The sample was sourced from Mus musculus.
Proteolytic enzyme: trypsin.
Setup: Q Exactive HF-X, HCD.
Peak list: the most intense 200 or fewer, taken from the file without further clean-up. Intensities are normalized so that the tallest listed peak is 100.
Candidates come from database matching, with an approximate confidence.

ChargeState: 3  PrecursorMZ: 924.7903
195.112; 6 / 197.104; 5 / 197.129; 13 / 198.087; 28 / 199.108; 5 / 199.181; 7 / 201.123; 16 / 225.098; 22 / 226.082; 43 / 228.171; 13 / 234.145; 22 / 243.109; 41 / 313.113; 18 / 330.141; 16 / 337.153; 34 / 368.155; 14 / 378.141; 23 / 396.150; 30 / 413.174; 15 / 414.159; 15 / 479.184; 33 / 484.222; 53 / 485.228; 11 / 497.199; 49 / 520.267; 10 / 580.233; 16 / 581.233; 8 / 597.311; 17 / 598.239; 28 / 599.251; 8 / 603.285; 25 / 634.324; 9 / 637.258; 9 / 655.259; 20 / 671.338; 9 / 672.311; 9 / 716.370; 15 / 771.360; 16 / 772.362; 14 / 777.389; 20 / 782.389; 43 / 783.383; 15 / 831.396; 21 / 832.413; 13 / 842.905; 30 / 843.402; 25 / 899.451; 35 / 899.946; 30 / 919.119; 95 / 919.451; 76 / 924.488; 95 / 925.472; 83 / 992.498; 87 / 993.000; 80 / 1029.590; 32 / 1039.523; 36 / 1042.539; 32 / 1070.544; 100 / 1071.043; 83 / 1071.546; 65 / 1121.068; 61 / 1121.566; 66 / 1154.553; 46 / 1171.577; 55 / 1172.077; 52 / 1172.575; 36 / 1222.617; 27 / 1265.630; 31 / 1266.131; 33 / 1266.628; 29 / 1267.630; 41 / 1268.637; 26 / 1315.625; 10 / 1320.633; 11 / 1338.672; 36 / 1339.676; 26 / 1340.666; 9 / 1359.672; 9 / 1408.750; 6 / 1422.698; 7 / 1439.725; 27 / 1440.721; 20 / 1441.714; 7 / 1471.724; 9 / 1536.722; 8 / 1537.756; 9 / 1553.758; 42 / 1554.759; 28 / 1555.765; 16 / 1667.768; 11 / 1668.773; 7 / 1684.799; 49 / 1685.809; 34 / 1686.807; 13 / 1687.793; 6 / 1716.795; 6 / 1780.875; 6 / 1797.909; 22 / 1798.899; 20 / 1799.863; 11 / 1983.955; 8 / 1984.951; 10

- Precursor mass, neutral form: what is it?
  Neutral mass = 3 × (m/z − 1.00728) = 2771.349 Da.

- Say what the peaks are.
  b2-H2O	225.098
b2-NH3	226.082
y2	234.145
b2	243.109
b3-NH3	313.113
b3	330.141
y3	337.153
b4-H2O	413.174
b4-NH3	414.159
y4	484.222
y4 isotope	485.228
y9++	520.267
y5	597.311
y11++	634.324
b8-H2O	771.360
b8-H2O isotope	772.362
y14++	777.389
y7	782.389
y15++	842.905
y15++ isotope	843.402
y16++	899.451
y16++ isotope	899.946
p-NH3+++	919.119
p-NH3+++ isotope	919.451
y18++	992.498
y18++ isotope	993.000
y9	1039.523
y20++	1070.544
y20++ isotope	1071.043
y20++ 2nd isotope	1071.546
y21++	1121.068
y21++ isotope	1121.566
y10	1154.553
y22++	1171.577
y22++ isotope	1172.077
y22++ 2nd isotope	1172.575
y24++	1265.630
y24++ isotope	1266.131
y24++ 2nd isotope	1266.628
y11	1267.630
y11 isotope	1268.637
b13-H2O	1315.625
y12	1338.672
y12 isotope	1339.676
y13-NH3	1422.698
y13	1439.725
y13 isotope	1440.721
y13 2nd isotope	1441.714
y14-NH3	1536.722
y14	1553.758
y14 isotope	1554.759
y14 2nd isotope	1555.765
y15-NH3	1667.768
y15-NH3 isotope	1668.773
y15	1684.799
y15 isotope	1685.809
y15 2nd isotope	1686.807
b17-NH3	1716.795
y16-NH3	1780.875
y16	1797.909
y16 isotope	1798.899
y18	1983.955
y18 isotope	1984.951

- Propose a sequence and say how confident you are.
    QNSTTTGVSVIMNTALDKEGQIFCSK 99%

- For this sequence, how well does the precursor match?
  Error in ppm: +0.8 (calculated m/z 924.7896).